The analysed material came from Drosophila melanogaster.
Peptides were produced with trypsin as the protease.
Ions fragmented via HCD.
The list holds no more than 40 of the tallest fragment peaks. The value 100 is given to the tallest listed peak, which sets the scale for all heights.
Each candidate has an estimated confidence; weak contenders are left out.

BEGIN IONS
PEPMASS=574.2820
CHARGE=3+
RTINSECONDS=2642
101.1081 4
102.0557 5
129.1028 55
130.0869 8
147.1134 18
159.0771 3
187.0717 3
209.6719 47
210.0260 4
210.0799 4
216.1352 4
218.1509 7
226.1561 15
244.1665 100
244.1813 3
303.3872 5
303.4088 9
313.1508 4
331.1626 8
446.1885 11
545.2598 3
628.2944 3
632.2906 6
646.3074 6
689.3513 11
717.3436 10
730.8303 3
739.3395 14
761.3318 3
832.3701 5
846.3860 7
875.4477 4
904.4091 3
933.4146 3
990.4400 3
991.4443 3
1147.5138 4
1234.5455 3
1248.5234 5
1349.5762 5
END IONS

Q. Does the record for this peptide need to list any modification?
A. No modification to report.

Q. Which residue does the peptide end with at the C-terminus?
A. The residue is lysine (K).

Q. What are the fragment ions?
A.
ion	m/z
y1	147.1134
y2	244.1665
y6	689.3513
y8	875.4477
b6	646.3074
b7	717.3436
b8	846.3860
b9	933.4146
b11	1147.5138
b12	1234.5455
b14^2+	739.3395
y1-H2O	129.1028
y1-NH3	130.0869
y2-H2O	226.1561
b6-H2O	628.2944
b14-NH3^2+	730.8303
a1	101.1081
internal SA	159.0771
internal SK	216.1352
internal DSK-H2O	313.1508
internal DSK	331.1626
internal DSKD	446.1885
imm. E	102.0557

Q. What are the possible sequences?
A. KTEESAAESVDSKDPK (confidence 0.99)

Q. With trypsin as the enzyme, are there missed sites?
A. Total missed: 2 (after K1 and K13).

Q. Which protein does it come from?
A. LP03547p (Srlp, Q9VG69), residues 357 to 372.